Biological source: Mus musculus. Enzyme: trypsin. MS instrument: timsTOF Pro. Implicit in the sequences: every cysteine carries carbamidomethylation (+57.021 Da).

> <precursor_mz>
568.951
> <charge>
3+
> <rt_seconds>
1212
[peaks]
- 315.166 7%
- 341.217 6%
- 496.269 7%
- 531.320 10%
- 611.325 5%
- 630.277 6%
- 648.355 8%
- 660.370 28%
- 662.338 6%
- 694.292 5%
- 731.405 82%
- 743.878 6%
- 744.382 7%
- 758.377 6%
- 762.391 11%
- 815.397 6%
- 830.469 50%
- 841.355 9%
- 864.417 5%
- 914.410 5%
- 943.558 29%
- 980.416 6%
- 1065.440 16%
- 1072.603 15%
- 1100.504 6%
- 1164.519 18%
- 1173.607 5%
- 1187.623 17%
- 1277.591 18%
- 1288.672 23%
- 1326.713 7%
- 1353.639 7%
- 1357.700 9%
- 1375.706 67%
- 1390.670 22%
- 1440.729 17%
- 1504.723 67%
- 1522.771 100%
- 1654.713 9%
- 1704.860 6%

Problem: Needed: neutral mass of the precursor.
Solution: The expression (m/z − 1.00728) × 3 evaluates to 1703.831 Da.

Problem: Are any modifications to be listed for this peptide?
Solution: Yes. Modification entry: oxidation on M10.

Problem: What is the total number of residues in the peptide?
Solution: It has 14 residues.

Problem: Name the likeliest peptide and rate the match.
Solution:
* SLNLLVSHFM(+15.99)ENER (very strong)

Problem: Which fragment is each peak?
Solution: 694.292: y5, 841.355: y6, 1065.440: y8, 1164.519: y9, 1277.591: y10, 1390.670: y11, 1504.723: y12, 315.166: b3, 914.410: y7-CH4SO, 1440.729: y12-CH4SO, 341.217: internal LNL

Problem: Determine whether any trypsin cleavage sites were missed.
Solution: No, none.

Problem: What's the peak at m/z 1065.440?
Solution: Ion: y8. m/z: 1065.440. Corresponds to the last 8 residues (SHFMENER), charge 1+.